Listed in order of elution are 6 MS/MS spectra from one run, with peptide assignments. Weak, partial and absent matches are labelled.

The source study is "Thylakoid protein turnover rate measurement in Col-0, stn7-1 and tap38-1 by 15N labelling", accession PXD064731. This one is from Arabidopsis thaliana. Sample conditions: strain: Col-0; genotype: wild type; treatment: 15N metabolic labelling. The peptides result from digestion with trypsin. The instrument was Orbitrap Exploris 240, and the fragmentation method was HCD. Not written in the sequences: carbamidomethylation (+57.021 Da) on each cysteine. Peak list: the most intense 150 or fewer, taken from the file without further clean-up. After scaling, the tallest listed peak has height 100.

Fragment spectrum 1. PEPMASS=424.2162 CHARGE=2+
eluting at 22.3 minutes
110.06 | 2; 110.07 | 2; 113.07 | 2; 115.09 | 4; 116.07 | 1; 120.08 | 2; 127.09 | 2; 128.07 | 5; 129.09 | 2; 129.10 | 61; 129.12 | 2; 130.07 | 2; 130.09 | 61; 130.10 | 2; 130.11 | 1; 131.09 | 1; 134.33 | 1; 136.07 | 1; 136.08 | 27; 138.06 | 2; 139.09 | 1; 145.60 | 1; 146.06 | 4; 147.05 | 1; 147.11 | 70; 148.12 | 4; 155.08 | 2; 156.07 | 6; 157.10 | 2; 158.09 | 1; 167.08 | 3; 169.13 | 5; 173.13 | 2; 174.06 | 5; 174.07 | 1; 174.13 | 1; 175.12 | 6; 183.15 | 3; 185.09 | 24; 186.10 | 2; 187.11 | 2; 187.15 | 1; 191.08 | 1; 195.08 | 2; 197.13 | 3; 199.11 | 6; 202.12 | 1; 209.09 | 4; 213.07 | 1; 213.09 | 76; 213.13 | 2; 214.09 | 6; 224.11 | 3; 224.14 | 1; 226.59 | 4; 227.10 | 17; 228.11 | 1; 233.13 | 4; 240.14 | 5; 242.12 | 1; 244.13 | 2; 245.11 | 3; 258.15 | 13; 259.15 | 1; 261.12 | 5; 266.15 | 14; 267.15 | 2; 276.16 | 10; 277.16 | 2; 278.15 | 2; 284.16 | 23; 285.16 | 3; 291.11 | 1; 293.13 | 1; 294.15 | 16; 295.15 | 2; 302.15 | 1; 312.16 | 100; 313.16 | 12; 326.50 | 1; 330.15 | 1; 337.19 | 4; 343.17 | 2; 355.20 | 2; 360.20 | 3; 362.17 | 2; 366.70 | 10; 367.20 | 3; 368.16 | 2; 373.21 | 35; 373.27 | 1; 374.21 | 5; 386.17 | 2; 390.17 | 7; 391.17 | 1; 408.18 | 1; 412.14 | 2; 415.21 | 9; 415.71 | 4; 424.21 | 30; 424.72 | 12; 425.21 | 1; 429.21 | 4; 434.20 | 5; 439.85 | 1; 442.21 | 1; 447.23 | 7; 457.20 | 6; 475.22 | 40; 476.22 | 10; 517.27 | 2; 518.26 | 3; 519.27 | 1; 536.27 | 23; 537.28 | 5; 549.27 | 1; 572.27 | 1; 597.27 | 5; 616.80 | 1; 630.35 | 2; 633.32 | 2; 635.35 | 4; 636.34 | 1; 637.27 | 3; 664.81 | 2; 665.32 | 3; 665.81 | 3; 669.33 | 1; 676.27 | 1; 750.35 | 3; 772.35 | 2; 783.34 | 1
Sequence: DPVYPEK
Confidence: 99%
Peak labels: y1-H2O 129.10, y1-NH3 130.09, y1-NH3 13C 131.09, imm. Y 136.08, y1 147.11, y1 13C 148.12, internal-PV-CO 169.13, a2 185.09, a2 13C 186.10, b2-H2O 195.08, internal-PV 197.13, internal-PE-CO 199.11, internal-PE-H2O 209.09, b2 213.09, b2 13C 214.09, internal-PE 227.10, internal-PE 13C 228.11, internal-YP-CO 233.13, y2-H2O 258.15, internal-YP 261.12, y2 276.16, y2 13C 277.16, a3 284.16, a3 13C 285.16, b3-H2O 294.15, b3-H2O 13C 295.15, b3 312.16, b3 13C 313.16, y3-H2O 355.20, internal-PVY 360.20, y6++ 366.70, y6++ 13C 367.20, y3 373.21, y3 13C 374.21, internal-YPE 390.17, internal-YPE 13C 391.17, parent-H2O++ 415.21, parent-H2O++ 13C 415.71, parent++ 424.21, parent++ 13C 424.72, a4 447.23, b4 475.22, b4 13C 476.22, y4-H2O 518.26, y4-H2O 13C 519.27, y4 536.27, y4 13C 537.28, b5 572.27, y5 635.35

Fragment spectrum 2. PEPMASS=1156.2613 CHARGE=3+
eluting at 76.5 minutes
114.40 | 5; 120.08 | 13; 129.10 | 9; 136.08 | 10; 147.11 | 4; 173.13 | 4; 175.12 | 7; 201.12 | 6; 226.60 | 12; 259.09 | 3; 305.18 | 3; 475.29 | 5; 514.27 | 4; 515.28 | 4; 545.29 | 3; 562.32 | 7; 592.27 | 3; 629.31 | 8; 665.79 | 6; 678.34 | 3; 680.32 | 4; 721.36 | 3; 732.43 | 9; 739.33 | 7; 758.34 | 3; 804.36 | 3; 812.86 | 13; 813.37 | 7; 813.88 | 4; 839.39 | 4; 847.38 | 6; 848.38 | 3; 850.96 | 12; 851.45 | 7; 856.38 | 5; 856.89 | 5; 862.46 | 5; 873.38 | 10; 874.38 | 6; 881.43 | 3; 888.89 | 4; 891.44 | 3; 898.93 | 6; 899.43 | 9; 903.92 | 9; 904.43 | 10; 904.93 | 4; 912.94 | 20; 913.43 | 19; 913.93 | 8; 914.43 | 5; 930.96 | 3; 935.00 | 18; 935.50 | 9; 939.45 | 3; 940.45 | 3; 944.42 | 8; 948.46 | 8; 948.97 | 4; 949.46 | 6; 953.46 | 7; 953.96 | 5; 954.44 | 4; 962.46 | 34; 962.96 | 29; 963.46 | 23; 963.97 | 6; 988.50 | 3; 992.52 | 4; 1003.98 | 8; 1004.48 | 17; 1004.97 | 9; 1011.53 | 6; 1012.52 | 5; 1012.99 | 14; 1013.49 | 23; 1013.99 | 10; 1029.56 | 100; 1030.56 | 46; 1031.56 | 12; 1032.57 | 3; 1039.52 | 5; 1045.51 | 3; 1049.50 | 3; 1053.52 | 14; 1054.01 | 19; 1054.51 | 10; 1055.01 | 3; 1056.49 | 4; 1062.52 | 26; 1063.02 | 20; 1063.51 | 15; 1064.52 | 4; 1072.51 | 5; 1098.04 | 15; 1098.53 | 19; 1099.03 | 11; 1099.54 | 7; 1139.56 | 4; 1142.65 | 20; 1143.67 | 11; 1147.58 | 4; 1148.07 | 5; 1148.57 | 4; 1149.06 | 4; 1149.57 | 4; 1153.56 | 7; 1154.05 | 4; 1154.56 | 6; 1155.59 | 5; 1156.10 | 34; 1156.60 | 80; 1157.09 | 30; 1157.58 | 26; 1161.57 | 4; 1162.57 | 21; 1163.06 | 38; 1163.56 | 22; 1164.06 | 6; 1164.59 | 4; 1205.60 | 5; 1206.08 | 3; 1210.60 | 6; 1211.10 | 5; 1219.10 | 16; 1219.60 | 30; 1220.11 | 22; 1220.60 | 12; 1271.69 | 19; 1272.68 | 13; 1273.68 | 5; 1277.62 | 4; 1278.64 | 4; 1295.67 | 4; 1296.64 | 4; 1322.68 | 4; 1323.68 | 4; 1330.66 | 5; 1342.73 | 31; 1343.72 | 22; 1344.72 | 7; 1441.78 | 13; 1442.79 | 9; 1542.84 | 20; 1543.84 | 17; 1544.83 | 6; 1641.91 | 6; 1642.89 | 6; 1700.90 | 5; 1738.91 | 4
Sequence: AMGTKDVRVDEEFFSLVTVAEIPAEGLSGLGTK
Confidence: 90%
Peak labels: imm. F 120.08, y1-H2O 129.10, y1 147.11, y4-NH3++ 201.12, internal-EE 259.09, y3 305.18, y5 475.29, y6-NH3 545.29, y6 562.32, y8 732.43, b16++ 913.43, b16++ 13C 913.93, b16++ 13C2 914.43, b18-H2O++ 1004.48, y11-H2O 1011.53, b18++ 1013.49, b18++ 13C 1013.99, y11 1029.56, y11 13C 1030.56, y11 13C2 1031.56, y11 13C3 1032.57, b19-H2O++ 1054.01, b19-H2O++ 13C 1054.51, b19-H2O++ 13C2 1055.01, y12 1142.65, b21++ 1163.06, b21++ 13C 1163.56, b21++ 13C2 1164.06, b22-H2O++ 1210.60, b22-H2O++ 13C 1211.10, b22++ 1219.60, b22++ 13C 1220.11, y13 1271.69, y25-H2O++ 1295.67, y14 1342.73, y14 13C 1343.72, y15 1441.78, y15 13C 1442.79, y16 1542.84, y16 13C 1543.84, y16 13C2 1544.83, y17 1641.91

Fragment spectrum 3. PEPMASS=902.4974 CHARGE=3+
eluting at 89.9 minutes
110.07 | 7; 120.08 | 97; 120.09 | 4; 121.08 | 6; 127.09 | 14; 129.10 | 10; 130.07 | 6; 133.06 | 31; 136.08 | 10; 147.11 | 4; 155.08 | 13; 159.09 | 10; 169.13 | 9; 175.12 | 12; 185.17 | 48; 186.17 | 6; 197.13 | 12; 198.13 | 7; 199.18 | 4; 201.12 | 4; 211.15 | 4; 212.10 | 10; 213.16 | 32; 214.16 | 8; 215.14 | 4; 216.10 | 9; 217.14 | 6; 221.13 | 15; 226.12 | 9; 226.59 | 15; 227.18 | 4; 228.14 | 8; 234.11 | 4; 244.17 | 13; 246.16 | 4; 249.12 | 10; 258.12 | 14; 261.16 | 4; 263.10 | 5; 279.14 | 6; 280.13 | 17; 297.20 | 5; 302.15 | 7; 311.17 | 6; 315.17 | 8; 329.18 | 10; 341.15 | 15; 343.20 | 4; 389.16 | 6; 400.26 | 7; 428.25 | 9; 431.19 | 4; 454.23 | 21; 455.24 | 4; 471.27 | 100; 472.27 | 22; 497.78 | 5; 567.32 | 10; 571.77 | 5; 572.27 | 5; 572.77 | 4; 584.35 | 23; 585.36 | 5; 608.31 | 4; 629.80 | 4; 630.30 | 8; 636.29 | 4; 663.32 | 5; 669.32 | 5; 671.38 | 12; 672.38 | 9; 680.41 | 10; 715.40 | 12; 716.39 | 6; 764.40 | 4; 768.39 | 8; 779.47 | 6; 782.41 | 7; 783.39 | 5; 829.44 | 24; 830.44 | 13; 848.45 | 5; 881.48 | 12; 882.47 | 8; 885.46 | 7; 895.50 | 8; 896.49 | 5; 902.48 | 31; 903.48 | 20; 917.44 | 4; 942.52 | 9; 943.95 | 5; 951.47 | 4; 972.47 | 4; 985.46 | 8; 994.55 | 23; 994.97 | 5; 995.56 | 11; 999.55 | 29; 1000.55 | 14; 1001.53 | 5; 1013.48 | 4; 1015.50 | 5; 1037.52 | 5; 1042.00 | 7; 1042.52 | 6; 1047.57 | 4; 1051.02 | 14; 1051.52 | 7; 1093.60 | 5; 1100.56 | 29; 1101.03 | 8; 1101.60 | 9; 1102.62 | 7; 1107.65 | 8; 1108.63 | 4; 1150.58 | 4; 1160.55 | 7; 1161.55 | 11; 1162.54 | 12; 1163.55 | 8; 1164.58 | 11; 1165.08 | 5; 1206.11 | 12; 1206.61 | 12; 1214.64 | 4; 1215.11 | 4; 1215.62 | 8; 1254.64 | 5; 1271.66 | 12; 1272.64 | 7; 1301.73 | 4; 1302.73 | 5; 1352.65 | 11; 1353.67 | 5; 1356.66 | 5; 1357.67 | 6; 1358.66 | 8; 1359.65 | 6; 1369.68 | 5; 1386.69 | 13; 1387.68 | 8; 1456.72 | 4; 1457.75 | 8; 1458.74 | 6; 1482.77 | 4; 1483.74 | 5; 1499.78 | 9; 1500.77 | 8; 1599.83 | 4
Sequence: IVSGAPNEILLVLDGNTGLNMLPQAR
Confidence: 99%
Peak labels: y1 175.12, a2 185.17, b2 213.16, internal-SGA 216.10, internal-GAP 226.12, y2 246.16, internal-VSGA 315.17, internal-PNE 341.15, a5 400.26, b5 428.25, y4-NH3 454.23, y4-NH3 13C 455.24, y4 471.27, y4 13C 472.27, y5-NH3 567.32, y5 584.35, y5 13C 585.36, y6 715.40, b8 768.39, y7 829.44, y7 13C 830.44, b9 881.48, parent-H2O+++ 896.49, y8 942.52, b10 994.55, b10 13C 995.56, y9 999.55, y9 13C 1000.55, b11 1107.65, y11 1214.64, y12-NH3 1254.64, y12 1271.66, y13-NH3 1369.68, y13 1386.69, y14-NH3 1482.77, y14 1499.78, y14 13C 1500.77

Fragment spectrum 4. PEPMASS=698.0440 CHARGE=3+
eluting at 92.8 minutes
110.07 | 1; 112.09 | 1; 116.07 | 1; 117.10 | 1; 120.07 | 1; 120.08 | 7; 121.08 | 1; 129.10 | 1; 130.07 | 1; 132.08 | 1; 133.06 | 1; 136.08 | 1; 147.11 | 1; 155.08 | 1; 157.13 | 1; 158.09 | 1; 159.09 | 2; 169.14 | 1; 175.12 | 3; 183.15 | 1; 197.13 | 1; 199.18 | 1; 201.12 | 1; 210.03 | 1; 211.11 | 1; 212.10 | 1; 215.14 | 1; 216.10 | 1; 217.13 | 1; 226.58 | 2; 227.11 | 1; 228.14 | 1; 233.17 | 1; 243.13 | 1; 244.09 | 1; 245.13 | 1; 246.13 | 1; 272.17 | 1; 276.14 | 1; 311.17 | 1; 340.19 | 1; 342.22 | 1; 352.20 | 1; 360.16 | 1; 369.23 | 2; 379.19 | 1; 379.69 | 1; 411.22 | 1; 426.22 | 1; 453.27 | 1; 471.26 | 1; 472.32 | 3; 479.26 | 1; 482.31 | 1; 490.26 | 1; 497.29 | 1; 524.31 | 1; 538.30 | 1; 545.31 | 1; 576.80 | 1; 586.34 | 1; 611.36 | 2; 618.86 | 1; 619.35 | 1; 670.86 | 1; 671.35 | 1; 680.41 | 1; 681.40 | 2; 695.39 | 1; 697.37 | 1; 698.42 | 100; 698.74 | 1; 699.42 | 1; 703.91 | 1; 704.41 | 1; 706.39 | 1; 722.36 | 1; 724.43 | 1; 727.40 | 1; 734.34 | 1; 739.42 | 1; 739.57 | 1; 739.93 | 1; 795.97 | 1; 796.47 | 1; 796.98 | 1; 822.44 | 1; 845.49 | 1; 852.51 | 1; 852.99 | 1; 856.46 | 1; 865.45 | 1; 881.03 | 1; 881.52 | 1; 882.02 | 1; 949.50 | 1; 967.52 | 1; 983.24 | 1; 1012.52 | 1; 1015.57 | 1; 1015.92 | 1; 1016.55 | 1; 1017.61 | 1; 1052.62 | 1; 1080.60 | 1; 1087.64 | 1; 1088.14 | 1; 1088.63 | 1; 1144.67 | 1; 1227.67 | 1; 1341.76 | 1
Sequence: ELAFQYIFIDQLELPPR
Confidence: 99%
Peak labels: imm. R-NH3 112.09, imm. F 120.08, imm. Y 136.08, y1-NH3 158.09, y1 175.12, a2 215.14, b2 243.13, y2 272.17, internal-ELP 340.19, y3-NH3 352.20, y3 369.23, internal-LELP 453.27, y4 482.31, y5 611.36, y6 724.43, b6-H2O 734.34, y7 852.51, b7 865.45, y8-H2O 949.50, y8 967.52, b8 1012.52, y9 1080.60, y10 1227.67

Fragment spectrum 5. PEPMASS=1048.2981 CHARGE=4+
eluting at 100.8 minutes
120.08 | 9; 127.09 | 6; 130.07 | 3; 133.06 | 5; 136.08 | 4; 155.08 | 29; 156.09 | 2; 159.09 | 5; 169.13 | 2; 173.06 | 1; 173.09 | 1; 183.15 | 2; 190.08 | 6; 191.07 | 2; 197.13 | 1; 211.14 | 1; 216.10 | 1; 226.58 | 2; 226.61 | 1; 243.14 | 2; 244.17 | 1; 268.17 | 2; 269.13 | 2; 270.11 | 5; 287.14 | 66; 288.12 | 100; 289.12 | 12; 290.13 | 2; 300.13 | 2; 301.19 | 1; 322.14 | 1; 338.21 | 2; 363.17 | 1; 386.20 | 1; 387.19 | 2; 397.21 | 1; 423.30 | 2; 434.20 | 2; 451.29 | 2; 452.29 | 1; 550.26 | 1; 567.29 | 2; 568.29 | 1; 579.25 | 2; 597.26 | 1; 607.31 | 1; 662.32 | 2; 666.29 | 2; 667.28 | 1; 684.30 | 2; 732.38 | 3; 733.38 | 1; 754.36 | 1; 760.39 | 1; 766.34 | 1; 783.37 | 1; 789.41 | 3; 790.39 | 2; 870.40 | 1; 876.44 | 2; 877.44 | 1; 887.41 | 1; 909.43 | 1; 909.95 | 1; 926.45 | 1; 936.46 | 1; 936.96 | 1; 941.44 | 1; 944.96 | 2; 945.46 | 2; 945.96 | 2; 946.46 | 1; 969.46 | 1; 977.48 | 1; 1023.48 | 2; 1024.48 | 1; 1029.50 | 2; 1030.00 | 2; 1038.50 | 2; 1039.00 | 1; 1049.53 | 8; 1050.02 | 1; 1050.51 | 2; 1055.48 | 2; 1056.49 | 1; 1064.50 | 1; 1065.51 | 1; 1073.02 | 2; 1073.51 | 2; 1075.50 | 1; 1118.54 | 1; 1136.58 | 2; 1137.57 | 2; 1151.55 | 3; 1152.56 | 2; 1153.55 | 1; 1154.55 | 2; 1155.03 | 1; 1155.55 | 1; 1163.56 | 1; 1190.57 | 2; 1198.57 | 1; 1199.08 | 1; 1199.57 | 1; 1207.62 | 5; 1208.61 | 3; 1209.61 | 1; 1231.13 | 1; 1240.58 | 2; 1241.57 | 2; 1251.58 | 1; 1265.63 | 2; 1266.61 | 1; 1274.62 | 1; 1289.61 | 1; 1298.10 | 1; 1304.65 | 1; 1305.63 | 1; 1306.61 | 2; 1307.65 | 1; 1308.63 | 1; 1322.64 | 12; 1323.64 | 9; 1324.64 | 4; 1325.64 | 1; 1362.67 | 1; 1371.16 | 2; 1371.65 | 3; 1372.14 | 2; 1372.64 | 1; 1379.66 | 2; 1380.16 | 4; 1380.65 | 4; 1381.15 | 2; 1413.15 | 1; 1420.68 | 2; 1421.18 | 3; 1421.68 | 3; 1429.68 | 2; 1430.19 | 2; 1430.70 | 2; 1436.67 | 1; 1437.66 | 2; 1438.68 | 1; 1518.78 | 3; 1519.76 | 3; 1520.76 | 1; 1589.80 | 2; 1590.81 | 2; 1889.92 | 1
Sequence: (pyro)-QILIEPIFAQWIQSAHGKTSYGFDVLLSSTSGPAFNAGR
Confidence: 60%
Peak labels: imm. F 120.08, imm. Y 136.08, imm. W 159.09, a2 197.13, b3 338.21, a4 423.30, b4 451.29, b4 13C 452.29, y7 732.38, y8 789.41, y9 876.44, y9 13C 877.44, y10 977.48, y11 1064.50, y21-NH3++ 1065.51, y12 1151.55, y12 13C 1152.56, y26-NH3++ 1305.63, y29-H2O++ 1518.78

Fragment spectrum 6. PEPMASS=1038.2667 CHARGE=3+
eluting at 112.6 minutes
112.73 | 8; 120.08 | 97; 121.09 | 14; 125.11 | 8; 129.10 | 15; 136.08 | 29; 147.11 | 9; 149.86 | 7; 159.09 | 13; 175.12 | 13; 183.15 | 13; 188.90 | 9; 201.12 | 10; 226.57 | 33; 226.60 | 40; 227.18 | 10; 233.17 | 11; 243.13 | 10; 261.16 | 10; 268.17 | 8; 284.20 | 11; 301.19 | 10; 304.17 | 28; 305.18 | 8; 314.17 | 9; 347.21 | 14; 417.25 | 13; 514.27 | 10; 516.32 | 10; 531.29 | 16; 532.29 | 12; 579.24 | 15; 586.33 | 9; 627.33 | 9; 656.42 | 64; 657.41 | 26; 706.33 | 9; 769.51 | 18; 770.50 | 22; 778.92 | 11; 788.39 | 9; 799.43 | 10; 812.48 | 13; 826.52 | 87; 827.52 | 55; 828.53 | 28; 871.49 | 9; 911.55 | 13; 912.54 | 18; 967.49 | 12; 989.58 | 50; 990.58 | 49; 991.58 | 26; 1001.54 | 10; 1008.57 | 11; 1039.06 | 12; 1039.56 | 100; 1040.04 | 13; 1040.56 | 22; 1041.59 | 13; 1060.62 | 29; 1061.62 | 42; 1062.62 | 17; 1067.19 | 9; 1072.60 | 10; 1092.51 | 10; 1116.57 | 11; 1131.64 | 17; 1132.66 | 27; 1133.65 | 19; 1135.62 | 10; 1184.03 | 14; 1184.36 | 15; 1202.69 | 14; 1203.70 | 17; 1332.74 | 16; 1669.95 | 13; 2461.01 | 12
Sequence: GVFINPALVEPFGLTLIEAAAYGLPIVATR
Confidence: 90%
Peak labels: imm. F 120.08, imm. F 13C 121.09, a2 129.10, imm. Y 136.08, y1 175.12, internal-LI 227.18, internal-FI-CO 233.17, internal-IE 243.13, internal-FI 261.16, internal-GLP 268.17, internal-ALV 284.20, b3 304.17, internal-IEA 314.17, y3 347.21, b4 417.25, b5-NH3 514.27, b5 531.29, b5 13C 532.29, y6 656.42, y7 769.51, b8 812.48, y8 826.52, y8 13C 827.52, y8 13C2 828.53, b9 911.55, y9 989.58, y9 13C 990.58, y9 13C2 991.58, y10 1060.62, y11 1131.64, y12 1202.69